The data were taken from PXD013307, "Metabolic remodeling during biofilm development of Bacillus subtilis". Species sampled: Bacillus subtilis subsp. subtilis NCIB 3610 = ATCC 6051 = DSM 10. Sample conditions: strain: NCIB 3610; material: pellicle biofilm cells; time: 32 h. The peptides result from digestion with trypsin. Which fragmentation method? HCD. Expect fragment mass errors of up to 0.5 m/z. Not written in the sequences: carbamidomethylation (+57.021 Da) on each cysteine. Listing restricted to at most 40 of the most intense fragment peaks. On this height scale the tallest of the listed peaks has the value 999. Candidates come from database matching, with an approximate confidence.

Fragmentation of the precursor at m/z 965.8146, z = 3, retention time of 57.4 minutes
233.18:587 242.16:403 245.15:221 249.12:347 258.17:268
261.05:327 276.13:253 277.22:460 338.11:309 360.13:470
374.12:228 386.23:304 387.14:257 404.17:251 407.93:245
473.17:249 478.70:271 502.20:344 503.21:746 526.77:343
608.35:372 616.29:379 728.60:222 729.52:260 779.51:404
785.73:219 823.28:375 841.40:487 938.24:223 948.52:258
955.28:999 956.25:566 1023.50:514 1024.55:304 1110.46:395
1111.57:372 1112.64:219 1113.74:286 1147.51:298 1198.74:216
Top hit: SLHCETLNPYLQLTDSPFYIVQEK
Posterior probability: 99%
Modified residues: only the fixed ones
Elemental formula: C131H199N31O41S
Calculated monoisotopic mass: 2894.4160 Da
Error: +2.0 ppm
Bonds covered: 13 of 23
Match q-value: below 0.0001
Protein match: Polyketide synthase PksJ (pksJ, P40806)
Organism: Bacillus subtilis
Observed mass: 2894.422 Da
Peaks accounted for: 276.13 y2 | 404.17 y3 | 503.21 y4 | 616.29 y5 | 779.51 y6 | 1023.50 y8 | 1110.46 y9 | 338.11 b3 | 955.28 b8 | 478.70 b8^2 | 526.77 b9^2 | 608.35 b10^2 | 728.60 b12^2 | 785.73 b13^2 | 258.17 y2-H2O | 823.28 b7-H2O | 938.24 b8-NH3 | 841.40 b7 or y14^2 | 956.25 b8 isotope | 1024.55 y8 isotope